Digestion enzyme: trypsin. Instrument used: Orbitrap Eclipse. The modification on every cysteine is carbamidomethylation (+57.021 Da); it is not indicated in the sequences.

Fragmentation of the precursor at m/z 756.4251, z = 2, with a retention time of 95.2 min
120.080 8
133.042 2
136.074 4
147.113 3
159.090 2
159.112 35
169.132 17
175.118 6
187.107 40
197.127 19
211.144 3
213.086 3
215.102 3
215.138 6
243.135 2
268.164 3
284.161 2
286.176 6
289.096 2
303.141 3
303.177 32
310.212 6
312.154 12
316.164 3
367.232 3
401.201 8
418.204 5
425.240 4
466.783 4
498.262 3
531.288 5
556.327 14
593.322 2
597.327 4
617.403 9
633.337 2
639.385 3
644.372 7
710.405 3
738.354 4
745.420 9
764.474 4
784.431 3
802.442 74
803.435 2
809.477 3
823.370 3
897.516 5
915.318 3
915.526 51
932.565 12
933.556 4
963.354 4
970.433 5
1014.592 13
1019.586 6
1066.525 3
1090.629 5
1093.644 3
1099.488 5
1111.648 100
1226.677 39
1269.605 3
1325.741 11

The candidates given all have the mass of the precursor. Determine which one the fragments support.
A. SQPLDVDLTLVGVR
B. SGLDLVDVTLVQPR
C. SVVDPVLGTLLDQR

C, namely SVVDPVLGTLLDQR.

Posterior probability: 99%
Assigned peaks:
y1 +R	175.118
y2 +Q	303.177
y3 +D	418.204
y4 +L	531.288
y5 +L	644.372
y6 +T	745.420
y7 +G	802.442
y8 +L	915.526
y9 +V	1014.592
y10 +P	1111.648
y10++	556.327
y11 +D	1226.677
y12 +V	1325.741
b2 +SV	187.107
b3 +V	286.176
b4 +D	401.201
b6 +PV	597.327
b7 +L	710.405
y7-H2O	784.431
y8-H2O	897.516
y10-H2O	1093.644
b3-H2O	268.164
a2	159.112
internal-PV-CO	169.132
internal-PV	197.127
internal-DP	213.086
internal-VD	215.102
internal-TL	215.138
internal-PVL	310.212
internal-VDP	312.154
internal-PVLG	367.232
internal-DPVL	425.240